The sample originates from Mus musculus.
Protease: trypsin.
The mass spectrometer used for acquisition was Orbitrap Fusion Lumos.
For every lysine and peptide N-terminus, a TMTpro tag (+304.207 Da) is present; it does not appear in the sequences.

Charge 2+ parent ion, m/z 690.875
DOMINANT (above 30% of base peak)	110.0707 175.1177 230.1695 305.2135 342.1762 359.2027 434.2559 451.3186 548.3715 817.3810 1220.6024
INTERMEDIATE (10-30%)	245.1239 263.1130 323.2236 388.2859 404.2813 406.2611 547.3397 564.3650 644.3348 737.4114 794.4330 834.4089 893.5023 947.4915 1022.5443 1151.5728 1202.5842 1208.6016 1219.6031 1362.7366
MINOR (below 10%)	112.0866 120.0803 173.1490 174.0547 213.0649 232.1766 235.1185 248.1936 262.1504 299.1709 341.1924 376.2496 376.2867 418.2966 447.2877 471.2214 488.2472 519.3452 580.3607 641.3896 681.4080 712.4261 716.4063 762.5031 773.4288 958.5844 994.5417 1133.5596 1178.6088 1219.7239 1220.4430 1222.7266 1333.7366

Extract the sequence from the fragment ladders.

Precursor at m/z 690.875 and 2+, hence neutral mass 1379.735 Da.

We read the y series from the C-terminus, starting from water plus a proton (19.018):
y1 175.1177: +156.0999 = R
y2 262.1504: +87.0327 = S
y3 359.2027: +97.0523 = P
y4 488.2472: +129.0445 = E
y? 644.3348: +156.0876 = perhaps R, or G + V (order unknown)
y? 834.4089: +190.0741 = W(+3.99)
y? 947.4915: +113.0826 = L/I
End of the y ladder to MH+: 433.25 = E with the terminal +304.21

b ladder, read from the N-terminal end, beginning with a proton (1.007):
b1 434.2559: +433.2486 = E with the terminal +304.21
b2 547.3397: +113.0838 = L/I
b3 737.4114: +190.0717 = W(+3.99)
b4 794.4330: +57.0216 = G
b5 893.5023: +99.0693 = V
b6 1022.5443: +129.0420 = E
The gap from the last b ion to the whole peptide (MH+, less water) is 340.19, which corresponds to an unread stretch

The matching sequence is EIW(kyn)GVEPSR, which has a calculated mass of 1379.737 Da. The masses do not tell L from I, so that choice is not read from the ladders.

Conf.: 90%
Ions assigned:
immonium R-NH3: 112.0866
y1: 175.1177
y2-NH3: 245.1239
y2: 262.1504
intact tag: 305.2135
y3-H2O: 341.1924
y3-NH3: 342.1762
y3: 359.2027
a1: 406.2611
b1: 434.2559
y4-NH3: 471.2214
y4: 488.2472
a2: 519.3452
b2: 547.3397
y6: 644.3348
b3: 737.4114
b4: 794.4330
y7-NH3: 817.3810
y7: 834.4089
b5: 893.5023
y8: 947.4915
b6: 1022.5443